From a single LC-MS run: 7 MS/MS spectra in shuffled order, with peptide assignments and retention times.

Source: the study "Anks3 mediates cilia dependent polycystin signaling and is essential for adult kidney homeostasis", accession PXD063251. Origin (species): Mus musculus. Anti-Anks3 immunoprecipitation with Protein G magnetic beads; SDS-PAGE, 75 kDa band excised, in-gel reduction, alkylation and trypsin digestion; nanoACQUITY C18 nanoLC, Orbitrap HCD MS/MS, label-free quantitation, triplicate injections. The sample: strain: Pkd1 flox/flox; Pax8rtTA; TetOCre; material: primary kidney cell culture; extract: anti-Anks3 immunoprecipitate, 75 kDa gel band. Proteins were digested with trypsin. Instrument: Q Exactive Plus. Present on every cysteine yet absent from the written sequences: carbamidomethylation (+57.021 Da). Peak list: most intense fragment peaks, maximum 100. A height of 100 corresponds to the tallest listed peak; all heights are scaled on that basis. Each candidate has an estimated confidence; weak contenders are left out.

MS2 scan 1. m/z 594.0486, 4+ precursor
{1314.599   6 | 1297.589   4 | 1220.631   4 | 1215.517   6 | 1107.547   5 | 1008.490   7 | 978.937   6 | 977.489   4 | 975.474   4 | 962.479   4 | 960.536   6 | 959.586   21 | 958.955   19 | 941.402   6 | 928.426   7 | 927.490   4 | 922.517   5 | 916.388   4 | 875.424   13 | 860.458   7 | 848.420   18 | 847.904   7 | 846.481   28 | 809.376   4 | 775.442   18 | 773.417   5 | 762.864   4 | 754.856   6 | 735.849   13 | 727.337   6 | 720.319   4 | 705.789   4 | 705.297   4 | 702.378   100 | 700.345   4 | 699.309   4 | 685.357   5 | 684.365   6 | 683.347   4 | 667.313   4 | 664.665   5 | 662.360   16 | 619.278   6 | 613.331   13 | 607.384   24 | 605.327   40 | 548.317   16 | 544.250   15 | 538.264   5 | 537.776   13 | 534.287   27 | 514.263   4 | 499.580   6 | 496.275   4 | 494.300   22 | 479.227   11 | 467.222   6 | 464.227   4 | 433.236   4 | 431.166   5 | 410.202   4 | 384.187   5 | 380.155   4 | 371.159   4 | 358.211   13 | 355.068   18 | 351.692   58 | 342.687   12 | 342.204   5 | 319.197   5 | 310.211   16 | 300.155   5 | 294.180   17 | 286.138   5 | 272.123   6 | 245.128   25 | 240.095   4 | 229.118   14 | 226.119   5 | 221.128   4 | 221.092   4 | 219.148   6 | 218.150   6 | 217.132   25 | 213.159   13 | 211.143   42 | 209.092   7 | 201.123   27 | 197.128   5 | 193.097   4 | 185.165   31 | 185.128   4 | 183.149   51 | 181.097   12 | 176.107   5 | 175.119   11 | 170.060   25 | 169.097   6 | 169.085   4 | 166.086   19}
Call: FPLVADLFHDDKDSAPATNTAK
Est. probability: 99%
Explained peaks:
m/z 201.123: y2-NH3
m/z 217.132: a2
m/z 218.150: y2
m/z 245.128: b2
m/z 286.138: int. VAD
m/z 300.155: int. ADL
m/z 310.211: int. PLV
m/z 319.197: y3
m/z 342.687: y7-H2O++
m/z 351.692: y7++
m/z 358.211: b3
m/z 384.187: int. PATN
m/z 433.236: y4
m/z 479.227: y10-H2O++
m/z 496.275: int. PLVAD
m/z 534.287: y5
m/z 605.327: y6
m/z 667.313: y13++
m/z 684.365: y7-H2O
m/z 685.357: y7-NH3
m/z 702.378: y7
m/z 727.337: y14-NH3++
m/z 735.849: y14++
m/z 773.417: y8
m/z 809.376: y15++
m/z 860.458: y9
m/z 958.955: y18++
m/z 975.474: y10
m/z 1008.490: y19++
RT: 123.9 min

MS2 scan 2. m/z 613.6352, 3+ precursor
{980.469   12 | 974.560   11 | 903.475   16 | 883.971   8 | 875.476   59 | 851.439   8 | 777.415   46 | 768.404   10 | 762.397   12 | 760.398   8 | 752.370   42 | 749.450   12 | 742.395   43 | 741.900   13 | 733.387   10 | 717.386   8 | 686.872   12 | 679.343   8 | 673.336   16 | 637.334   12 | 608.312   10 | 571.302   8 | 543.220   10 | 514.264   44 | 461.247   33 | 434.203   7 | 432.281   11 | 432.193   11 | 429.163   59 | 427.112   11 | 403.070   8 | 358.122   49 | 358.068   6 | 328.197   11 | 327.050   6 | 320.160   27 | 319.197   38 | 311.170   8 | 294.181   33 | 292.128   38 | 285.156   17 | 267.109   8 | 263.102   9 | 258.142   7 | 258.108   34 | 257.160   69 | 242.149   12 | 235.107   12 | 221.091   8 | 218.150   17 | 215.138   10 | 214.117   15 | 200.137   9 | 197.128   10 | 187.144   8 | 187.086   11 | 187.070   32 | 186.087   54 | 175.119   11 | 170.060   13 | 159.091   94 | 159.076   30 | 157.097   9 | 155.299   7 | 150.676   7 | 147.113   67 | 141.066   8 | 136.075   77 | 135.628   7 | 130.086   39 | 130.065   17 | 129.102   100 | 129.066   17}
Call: IQNM[+15.9949]GLWEVYQWQK
Est. probability: 99%
Explained peaks:
m/z 129.102: y1-H2O
m/z 130.086: y1-NH3
m/z 136.075: imm. Y
m/z 147.113: y1
m/z 159.091: imm. W
m/z 242.149: b2
m/z 257.160: y2-H2O
m/z 258.142: y2-NH3
m/z 328.197: a3
m/z 432.193: int. NM[+15.9949]GL
m/z 461.247: y3
m/z 543.220: b5-NH3
m/z 571.302: y4-H2O
m/z 673.336: b6
m/z 752.370: y5
m/z 851.439: y6
RT: 125.8 min

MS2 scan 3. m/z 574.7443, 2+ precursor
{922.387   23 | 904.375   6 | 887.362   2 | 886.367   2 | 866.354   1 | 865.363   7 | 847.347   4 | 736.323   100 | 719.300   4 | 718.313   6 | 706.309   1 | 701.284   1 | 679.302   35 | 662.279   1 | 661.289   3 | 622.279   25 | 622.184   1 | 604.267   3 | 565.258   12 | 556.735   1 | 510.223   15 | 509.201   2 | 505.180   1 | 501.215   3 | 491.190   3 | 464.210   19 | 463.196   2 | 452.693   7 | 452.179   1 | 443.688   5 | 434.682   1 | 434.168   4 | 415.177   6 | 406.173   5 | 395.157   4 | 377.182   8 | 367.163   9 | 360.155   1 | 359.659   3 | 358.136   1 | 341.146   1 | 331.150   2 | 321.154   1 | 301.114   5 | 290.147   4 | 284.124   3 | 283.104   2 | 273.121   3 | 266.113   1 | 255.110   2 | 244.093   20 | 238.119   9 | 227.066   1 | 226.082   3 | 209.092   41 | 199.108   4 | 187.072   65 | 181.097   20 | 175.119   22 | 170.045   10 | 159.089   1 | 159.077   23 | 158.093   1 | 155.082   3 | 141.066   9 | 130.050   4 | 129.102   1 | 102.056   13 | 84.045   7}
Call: EPGEGGGTSSDR
Est. probability: 99%
Explained peaks:
m/z 84.045: imm. E-H2O
m/z 102.056: a1
m/z 141.066: int. GT-H2O
m/z 155.082: int. PG
m/z 158.093: y1-NH3
m/z 159.077: int. GT
m/z 175.119: y1
m/z 187.072: int. GE
m/z 199.108: a2
m/z 209.092: b2-H2O
m/z 226.082: int. GEG-H2O
m/z 244.093: int. GEG
m/z 266.113: b3-H2O
m/z 273.121: y2-NH3
m/z 284.124: b3
m/z 290.147: y2
m/z 301.114: int. GEGG
m/z 331.150: y7-H2O++
m/z 341.146: int. PGEG
m/z 359.659: y8-H2O++
m/z 360.155: y3-NH3
m/z 377.182: y3
m/z 395.157: b4-H2O
m/z 452.179: b5-H2O
m/z 452.693: y10-H2O++
m/z 464.210: y4
m/z 501.215: y11-H2O++
m/z 509.201: b6-H2O
m/z 510.223: y11++
m/z 565.258: y5
m/z 604.267: y6-H2O
m/z 622.279: y6
m/z 661.289: y7-H2O
m/z 662.279: y7-NH3
m/z 679.302: y7
m/z 718.313: y8-H2O
m/z 719.300: y8-NH3
m/z 736.323: y8
m/z 847.347: y9-H2O
m/z 865.363: y9
m/z 904.375: y10-H2O
m/z 922.387: y10
RT: 18.7 min

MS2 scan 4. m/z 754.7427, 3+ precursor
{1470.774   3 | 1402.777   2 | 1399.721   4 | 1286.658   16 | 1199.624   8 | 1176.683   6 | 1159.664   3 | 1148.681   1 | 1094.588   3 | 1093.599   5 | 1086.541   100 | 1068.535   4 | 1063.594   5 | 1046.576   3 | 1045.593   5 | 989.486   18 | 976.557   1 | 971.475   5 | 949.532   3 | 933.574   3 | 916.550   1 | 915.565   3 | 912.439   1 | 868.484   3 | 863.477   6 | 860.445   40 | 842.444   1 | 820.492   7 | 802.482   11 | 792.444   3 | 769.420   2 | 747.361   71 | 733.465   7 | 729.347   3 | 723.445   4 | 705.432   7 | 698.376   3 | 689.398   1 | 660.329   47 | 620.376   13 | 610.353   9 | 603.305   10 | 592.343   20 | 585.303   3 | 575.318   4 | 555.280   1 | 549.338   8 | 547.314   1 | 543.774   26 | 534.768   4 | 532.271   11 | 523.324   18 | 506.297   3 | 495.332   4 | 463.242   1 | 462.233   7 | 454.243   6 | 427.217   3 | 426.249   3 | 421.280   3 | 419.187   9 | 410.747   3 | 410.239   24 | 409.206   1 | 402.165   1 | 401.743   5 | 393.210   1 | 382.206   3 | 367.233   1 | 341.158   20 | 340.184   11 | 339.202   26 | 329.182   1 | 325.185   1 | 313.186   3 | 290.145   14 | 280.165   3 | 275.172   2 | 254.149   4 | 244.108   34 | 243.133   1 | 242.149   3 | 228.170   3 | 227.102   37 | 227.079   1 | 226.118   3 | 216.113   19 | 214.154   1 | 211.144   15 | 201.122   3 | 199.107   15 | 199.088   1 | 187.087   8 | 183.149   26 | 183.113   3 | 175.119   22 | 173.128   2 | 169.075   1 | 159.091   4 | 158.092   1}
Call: GWPIPLQALSLPELSGALEDR
Est. probability: 99%
Explained peaks:
m/z 158.092: y1-NH3
m/z 159.091: imm. W
m/z 173.128: int. LS-CO
m/z 175.119: y1
m/z 183.113: int. LS-H2O
m/z 183.149: int. PI-CO
m/z 199.107: int. PE-CO
m/z 201.122: int. LS
m/z 211.144: int. PI
m/z 214.154: int. LQ-CO
m/z 216.113: a2
m/z 227.102: int. PE
m/z 242.149: int. LQ
m/z 243.133: int. EL
m/z 244.108: b2
m/z 290.145: y2
m/z 313.186: int. LQA
m/z 329.182: int. LSGA
m/z 339.202: int. PLQ
m/z 340.184: int. LPE
m/z 341.158: b3
m/z 402.165: y3-NH3
m/z 410.239: int. PLQA
m/z 419.187: y3
m/z 421.280: int. PIPL
m/z 426.249: a4
m/z 427.217: int. SLPE
m/z 454.243: b4
m/z 523.324: int. PLQAL
m/z 532.271: y4
m/z 534.768: y10-H2O++
m/z 543.774: y10++
m/z 549.338: int. PIPLQ
m/z 555.280: int. PELSGA
m/z 585.303: y5-H2O
m/z 603.305: y5
m/z 610.353: int. PLQALS
m/z 620.376: int. PIPLQA
m/z 660.329: y6
m/z 729.347: y7-H2O
m/z 747.361: y7
m/z 792.444: b7
m/z 860.445: y8
m/z 863.477: b8
m/z 971.475: y9-H2O
m/z 976.557: b9
m/z 989.486: y9
m/z 1063.594: b10
m/z 1068.535: y10-H2O
m/z 1086.541: y10
m/z 1094.588: y20-NH3++
m/z 1148.681: a11
m/z 1176.683: b11
m/z 1199.624: y11
m/z 1286.658: y12
m/z 1402.777: b13
m/z 1470.774: y14
RT: 163.9 min

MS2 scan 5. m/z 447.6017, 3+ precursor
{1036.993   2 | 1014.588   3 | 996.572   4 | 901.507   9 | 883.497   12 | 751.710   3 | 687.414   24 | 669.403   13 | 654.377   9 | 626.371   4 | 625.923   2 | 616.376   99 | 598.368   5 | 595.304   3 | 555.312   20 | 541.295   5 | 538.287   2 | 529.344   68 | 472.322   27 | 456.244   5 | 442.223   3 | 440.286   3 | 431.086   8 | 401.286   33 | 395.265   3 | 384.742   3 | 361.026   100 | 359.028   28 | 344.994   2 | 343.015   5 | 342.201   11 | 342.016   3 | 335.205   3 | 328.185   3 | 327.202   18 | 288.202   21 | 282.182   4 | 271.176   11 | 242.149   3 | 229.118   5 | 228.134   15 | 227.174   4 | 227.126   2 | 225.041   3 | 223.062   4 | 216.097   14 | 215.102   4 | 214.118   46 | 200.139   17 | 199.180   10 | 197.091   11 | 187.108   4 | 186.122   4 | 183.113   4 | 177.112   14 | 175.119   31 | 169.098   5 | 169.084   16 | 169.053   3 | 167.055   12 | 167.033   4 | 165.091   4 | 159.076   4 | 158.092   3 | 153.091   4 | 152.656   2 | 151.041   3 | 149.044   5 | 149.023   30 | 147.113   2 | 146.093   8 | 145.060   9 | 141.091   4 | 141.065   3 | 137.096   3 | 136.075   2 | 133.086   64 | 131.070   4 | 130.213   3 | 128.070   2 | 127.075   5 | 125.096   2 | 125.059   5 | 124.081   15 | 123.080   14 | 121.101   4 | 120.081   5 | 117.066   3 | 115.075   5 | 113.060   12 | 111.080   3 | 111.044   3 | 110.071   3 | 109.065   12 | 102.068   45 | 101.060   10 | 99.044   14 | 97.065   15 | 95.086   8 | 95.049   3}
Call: VNILDVASGALLR
Est. probability: 99%
Explained peaks:
m/z 117.066: int. SG-CO
m/z 141.065: int. AS-H2O
m/z 145.060: int. SG
m/z 158.092: y1-NH3
m/z 159.076: int. AS
m/z 175.119: y1
m/z 186.122: a2
m/z 187.108: int. DV-CO
m/z 197.091: b2-NH3
m/z 199.180: int. IL-CO
m/z 200.139: int. NI-CO
m/z 214.118: b2
m/z 215.102: int. DV
m/z 216.097: int. ASG
m/z 227.174: int. IL
m/z 228.134: int. NI
m/z 229.118: int. LD
m/z 242.149: int. GAL
m/z 271.176: y2-NH3
m/z 288.202: y2
m/z 327.202: b3
m/z 328.185: int. LDV
m/z 335.205: y7-H2O++
m/z 342.201: int. ILD
m/z 384.742: y8-H2O++
m/z 401.286: y3
m/z 440.286: b4
m/z 456.244: int. NILD
m/z 472.322: y4
m/z 529.344: y5
m/z 538.287: b5-NH3
m/z 555.312: b5
m/z 598.368: y6-H2O
m/z 616.376: y6
m/z 654.377: b6
m/z 669.403: y7-H2O
m/z 687.414: y7
m/z 883.497: y9-H2O
m/z 901.507: y9
m/z 996.572: y10-H2O
m/z 1014.588: y10
RT: 152.7 min

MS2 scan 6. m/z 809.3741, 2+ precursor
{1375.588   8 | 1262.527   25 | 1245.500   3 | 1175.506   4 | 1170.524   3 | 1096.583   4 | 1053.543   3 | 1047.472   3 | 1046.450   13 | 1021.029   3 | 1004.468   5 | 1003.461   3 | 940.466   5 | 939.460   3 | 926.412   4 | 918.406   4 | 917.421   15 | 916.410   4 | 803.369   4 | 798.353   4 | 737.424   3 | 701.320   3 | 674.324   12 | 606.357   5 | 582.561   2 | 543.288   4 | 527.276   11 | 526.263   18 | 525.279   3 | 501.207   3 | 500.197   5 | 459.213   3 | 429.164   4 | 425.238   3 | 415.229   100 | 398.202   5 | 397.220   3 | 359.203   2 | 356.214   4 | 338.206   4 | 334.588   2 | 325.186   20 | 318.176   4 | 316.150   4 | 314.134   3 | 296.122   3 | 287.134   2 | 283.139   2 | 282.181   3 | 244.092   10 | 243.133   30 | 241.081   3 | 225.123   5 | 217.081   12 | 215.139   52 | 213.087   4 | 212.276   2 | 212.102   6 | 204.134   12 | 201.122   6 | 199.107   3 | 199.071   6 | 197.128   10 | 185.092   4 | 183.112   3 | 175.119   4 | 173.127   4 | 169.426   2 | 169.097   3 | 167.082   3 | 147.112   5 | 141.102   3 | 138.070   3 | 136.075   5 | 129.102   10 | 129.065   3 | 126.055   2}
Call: EILSEENEMQPNGK
Est. probability: 99%
Explained peaks:
m/z 129.102: y1-H2O
m/z 147.112: y1
m/z 173.127: int. LS-CO
m/z 183.112: int. LS-H2O
m/z 199.071: int. SE-H2O
m/z 201.122: int. LS
m/z 204.134: y2
m/z 212.102: int. PN
m/z 215.139: a2
m/z 217.081: int. SE
m/z 225.123: b2-H2O
m/z 243.133: b2
m/z 244.092: int. EN
m/z 318.176: y3
m/z 338.206: b3-H2O
m/z 356.214: b3
m/z 397.220: y4-H2O
m/z 398.202: y4-NH3
m/z 415.229: y4
m/z 425.238: b4-H2O
m/z 459.213: y8++
m/z 526.263: y5-NH3
m/z 543.288: y5
m/z 674.324: y6
m/z 798.353: b7-NH3
m/z 803.369: y7
m/z 917.421: y8
m/z 926.412: b8-H2O
m/z 1046.450: y9
m/z 1175.506: y10
m/z 1245.500: y11-NH3
m/z 1262.527: y11
m/z 1375.588: y12
RT: 60.3 min

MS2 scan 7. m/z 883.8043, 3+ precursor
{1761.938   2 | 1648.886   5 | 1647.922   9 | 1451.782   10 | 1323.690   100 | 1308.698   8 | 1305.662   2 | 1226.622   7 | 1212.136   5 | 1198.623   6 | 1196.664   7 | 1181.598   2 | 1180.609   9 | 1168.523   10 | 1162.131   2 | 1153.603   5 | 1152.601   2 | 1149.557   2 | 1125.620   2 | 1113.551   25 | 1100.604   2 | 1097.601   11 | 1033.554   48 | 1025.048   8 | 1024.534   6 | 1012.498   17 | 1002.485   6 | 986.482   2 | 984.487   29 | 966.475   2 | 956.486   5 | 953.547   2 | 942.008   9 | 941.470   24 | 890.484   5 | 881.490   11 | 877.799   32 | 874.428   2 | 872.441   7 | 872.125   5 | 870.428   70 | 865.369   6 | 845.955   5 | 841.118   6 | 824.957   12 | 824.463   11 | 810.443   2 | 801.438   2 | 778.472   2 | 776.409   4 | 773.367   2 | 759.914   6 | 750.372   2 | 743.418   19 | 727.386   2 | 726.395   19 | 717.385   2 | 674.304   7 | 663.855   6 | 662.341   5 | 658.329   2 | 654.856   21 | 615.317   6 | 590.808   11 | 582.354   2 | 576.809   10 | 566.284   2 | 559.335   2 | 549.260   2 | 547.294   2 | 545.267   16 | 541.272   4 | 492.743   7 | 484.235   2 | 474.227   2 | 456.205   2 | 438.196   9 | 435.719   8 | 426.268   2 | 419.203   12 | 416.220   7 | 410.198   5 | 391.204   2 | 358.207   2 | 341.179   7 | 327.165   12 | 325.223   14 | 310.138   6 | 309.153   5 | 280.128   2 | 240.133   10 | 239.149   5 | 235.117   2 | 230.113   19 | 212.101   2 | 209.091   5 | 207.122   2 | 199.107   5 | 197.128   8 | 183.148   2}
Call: EPTQKPSPHPVKPLTAAPVEASPDR
Est. probability: 99%
Explained peaks:
m/z 197.128: int. PV
m/z 199.107: a2
m/z 207.122: int. PH-CO
m/z 209.091: b2-H2O
m/z 212.101: int. TQ-H2O
m/z 230.113: int. TQ
m/z 235.117: int. PH
m/z 240.133: int. AAP
m/z 309.153: int. PTQ-H2O
m/z 310.138: b3-H2O
m/z 325.223: int. PVK
m/z 327.165: int. PTQ
m/z 341.179: b6++
m/z 358.207: int. TQK
m/z 419.203: int. PSPH
m/z 435.719: y8++
m/z 438.196: b4-H2O
m/z 456.205: b4
m/z 474.227: y4
m/z 484.235: int. PVEAS
m/z 492.743: b9-H2O++
m/z 541.272: b10-H2O++
m/z 545.267: y5
m/z 559.335: int. PHPVK
m/z 566.284: b5-H2O
m/z 590.808: b11-H2O++
m/z 654.856: b12-H2O++
m/z 662.341: y13++
m/z 663.855: b12++
m/z 674.304: y6
m/z 717.385: y14-H2O++
m/z 726.395: y14++
m/z 750.372: b7-H2O
m/z 759.914: b14-H2O++
m/z 773.367: y7
m/z 810.443: b15-H2O++
m/z 824.463: y16++
m/z 824.957: y16++ isotope
m/z 845.955: b16-H2O++
m/z 870.428: y8
m/z 877.799: precursor-H2O+++
m/z 881.490: b17-H2O++
m/z 890.484: b17++
m/z 941.470: y9
m/z 984.487: b9-H2O
m/z 1002.485: b9
m/z 1012.498: y10
m/z 1024.534: y20-H2O++
m/z 1025.048: y20-NH3++
m/z 1033.554: y20++
m/z 1097.601: y21++
m/z 1113.551: y11
m/z 1180.609: b11-H2O
m/z 1181.598: b11-NH3
m/z 1198.623: b11
m/z 1212.136: y23++
m/z 1226.622: y12
m/z 1305.662: y13-H2O
m/z 1308.698: b12-H2O
m/z 1323.690: y13
m/z 1451.782: y14
m/z 1647.922: y16
m/z 1761.938: b17-H2O
RT: 55.5 min